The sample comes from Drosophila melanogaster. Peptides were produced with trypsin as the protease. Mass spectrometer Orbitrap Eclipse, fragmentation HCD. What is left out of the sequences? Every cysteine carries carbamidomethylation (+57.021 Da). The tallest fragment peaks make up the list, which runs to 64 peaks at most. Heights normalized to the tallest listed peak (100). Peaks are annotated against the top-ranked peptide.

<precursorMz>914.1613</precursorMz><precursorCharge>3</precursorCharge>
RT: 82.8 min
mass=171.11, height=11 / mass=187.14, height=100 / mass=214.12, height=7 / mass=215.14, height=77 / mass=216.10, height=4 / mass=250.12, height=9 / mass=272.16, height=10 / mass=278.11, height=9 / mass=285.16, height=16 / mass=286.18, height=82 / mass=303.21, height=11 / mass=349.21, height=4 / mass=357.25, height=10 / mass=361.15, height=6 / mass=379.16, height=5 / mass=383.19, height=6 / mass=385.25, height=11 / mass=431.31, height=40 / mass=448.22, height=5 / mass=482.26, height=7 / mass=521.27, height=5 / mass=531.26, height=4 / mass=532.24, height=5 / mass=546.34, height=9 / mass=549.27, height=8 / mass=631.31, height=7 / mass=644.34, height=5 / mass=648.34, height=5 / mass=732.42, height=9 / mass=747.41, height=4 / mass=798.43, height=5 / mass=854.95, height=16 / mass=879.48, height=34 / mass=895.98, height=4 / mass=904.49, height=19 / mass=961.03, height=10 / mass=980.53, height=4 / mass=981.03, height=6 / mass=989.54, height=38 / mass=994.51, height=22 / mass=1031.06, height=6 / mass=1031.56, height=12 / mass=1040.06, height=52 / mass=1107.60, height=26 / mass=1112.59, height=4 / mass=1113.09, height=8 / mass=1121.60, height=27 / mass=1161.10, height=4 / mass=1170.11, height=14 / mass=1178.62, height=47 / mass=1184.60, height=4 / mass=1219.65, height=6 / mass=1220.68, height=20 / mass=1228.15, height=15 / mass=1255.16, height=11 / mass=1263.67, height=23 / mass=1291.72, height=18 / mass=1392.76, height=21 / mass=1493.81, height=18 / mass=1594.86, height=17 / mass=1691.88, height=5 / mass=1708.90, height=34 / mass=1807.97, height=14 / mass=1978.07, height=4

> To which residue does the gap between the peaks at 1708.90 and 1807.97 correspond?
With a residue mass of 99.07, valine (V) matches the gap of 99.07.

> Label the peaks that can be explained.
y2 +RK 303.21
y3 +K 431.31
y4 +D 546.34
y5 +W 732.42
y6 +F 879.48
y7 +D 994.51
y8 +L 1107.60
y9 +I 1220.68
y10 +A 1291.72
y11 +T 1392.76
y12 +T 1493.81
y12^2+ 747.41
y13 +T 1594.86
y14 +N 1708.90
y14^2+ 854.95
y15 +V 1807.97
y15^2+ 904.49
y16^2+ +L 961.03
y17 +G 1978.07
y17^2+ 989.54
y18^2+ +T 1040.06
y19^2+ +Y 1121.60
y20^2+ +N 1178.62
y21^2+ +V 1228.15
y22^2+ +A 1263.67
b2 +TI 215.14
b3 +A 286.18
b4 +V 385.25
y14-17 1691.88
y15-17^2+ 895.98
y17-18^2+ 980.53
y17-17^2+ 981.03
y18-18^2+ 1031.06
y18-17^2+ 1031.56
y19-18^2+ 1112.59
y19-17^2+ 1113.09
y20-17^2+ 1170.11
y22-17^2+ 1255.16
b5-17 482.26
b6-18 644.34
a2 187.14
a4 357.25
internal AV 171.11
internal VN 214.12
internal NT 216.10
internal NY-28 250.12
internal TGL 272.16
internal NY 278.11
internal AVN 285.16
internal NYT-18 361.15
internal NYT 379.16
internal AVNY 448.22

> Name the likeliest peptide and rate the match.
TIAVNYTGLVNTTTAILDFWDKRK
ID confidence: secure, 99%

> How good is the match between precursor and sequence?
Against the calculated m/z of 914.1605, the error is +0.9 ppm.

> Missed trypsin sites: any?
The number of missed sites is 2: after K22 and R23.

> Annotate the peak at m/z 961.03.
The ion y16^2+ gives the peak at m/z 961.03; it corresponds to the last 16 residues (LVNTTTAILDFWDKRK), charge 2+.